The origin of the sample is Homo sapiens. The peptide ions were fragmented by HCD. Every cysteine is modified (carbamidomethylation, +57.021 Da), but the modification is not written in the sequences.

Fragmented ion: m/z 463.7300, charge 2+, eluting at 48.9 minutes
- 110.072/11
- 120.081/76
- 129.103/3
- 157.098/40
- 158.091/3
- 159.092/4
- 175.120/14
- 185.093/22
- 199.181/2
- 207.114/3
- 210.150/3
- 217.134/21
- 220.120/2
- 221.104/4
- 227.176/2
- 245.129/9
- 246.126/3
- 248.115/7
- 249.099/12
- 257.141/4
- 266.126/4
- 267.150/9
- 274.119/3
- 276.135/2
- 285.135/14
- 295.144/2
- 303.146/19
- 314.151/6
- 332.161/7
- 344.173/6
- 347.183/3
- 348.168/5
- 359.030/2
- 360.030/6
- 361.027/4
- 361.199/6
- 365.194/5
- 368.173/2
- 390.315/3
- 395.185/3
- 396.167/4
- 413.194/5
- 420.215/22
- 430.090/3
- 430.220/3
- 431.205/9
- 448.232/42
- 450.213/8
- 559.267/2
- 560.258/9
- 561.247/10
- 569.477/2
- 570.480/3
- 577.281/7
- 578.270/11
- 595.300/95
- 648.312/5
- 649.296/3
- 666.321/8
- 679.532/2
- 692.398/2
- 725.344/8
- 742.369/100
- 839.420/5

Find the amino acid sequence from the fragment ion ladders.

Precursor: m/z 463.7300; charge: 2+; neutral mass: 925.445 Da.

y series, C-terminal residue first, counted from water plus a proton (19.018):
y1 175.120: +156.102 = R
y2 361.199: +186.079 = W
y3 448.232: +87.033 = S
y4 595.300: +147.068 = F
y5 742.369: +147.069 = F
y6 839.420: +97.051 = P
MH+ exceeds the last y ion by 87.03, corresponding to S

b-ion series, N-terminus onward, starting at 1.007 (a proton):
b2 185.093: +184.086 = maybe P + S; order not shown
b3 332.161: +147.068 = F

The peptide SPFFSWR is the match, with a theoretical mass of 925.445 Da.

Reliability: almost certain
Annotated peaks: 742.369 is y5; 595.300 is y4; 120.081 is imm. F; 448.232 is y3; 157.098 is a2; 420.215 is y6++; 185.093 is b2; 217.134 is int. PF-CO; 175.120 is y1; 578.270 is y4-NH3; 245.129 is int. PF; 431.205 is y3-NH3; 267.150 is int. FF-CO; 725.344 is y5-NH3; 332.161 is b3; 314.151 is b3-H2O; 361.199 is y2; 344.173 is y2-NH3; 839.420 is y6; 159.092 is imm. W; 274.119 is int. SW; 430.220 is y3-H2O; 158.091 is y1-NH3; 246.126 is int. SW-CO; 295.144 is int. FF